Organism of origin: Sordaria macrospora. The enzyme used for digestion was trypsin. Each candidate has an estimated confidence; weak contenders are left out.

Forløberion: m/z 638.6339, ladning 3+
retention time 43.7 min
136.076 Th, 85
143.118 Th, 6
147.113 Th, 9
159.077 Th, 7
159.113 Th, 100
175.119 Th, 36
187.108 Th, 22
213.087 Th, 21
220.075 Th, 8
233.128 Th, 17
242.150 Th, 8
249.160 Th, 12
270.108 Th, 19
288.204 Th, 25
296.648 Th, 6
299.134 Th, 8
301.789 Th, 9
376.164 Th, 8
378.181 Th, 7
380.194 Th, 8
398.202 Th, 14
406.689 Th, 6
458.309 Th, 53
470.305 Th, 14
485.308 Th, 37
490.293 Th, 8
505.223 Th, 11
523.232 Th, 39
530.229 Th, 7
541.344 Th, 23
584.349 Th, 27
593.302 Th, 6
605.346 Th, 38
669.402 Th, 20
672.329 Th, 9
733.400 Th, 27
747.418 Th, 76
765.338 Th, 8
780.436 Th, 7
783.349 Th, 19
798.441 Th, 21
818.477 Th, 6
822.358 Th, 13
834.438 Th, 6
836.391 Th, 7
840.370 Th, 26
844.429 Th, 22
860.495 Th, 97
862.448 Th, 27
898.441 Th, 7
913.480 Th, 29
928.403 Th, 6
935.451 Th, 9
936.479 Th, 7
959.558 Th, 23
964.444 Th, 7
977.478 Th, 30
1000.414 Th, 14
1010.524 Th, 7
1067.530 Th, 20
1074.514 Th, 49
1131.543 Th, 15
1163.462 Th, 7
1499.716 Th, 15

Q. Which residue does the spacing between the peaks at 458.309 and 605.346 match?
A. The peaks are 147.037 apart, matching methionine (M) with oxidation with residue mass 147.035.

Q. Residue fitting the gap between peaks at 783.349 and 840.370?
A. Observed difference: 57.021. Matching residue: glycine (G). Residue mass: 57.021.

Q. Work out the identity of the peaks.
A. 175.12 y1+; 288.20 y2+; 458.31 y4+; 605.35 y5+; 733.40 y6+; 862.45 y7+; 977.48 y8+; 1074.51 y9+; 1131.54 y10+; 376.16 b3+; 523.23 b4+; 783.35 b6+; 840.37 b7+; 541.34 y5-CH4SO+; 669.40 y6-CH4SO+; 798.44 y7-CH4SO+; 844.43 y7-H2O+; 1010.52 y9-CH4SO+; 505.22 b4-H2O+; 765.34 b6-H2O+; 822.36 b7-H2O+; 220.08 a2+; 213.09 int PD; 270.11 int GPD; 136.08 imm Y

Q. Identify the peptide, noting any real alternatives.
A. C(cam)SKFPYGPDEQM(ox)GIIR
How sure: 99%
Probably mixed in: GTGTVLYNPVVR, 2+, precursor 638.36. Ions: 159.08 b2+; 470.31 y4+; 584.35 y5+; 747.42 y6+; 860.50 y7+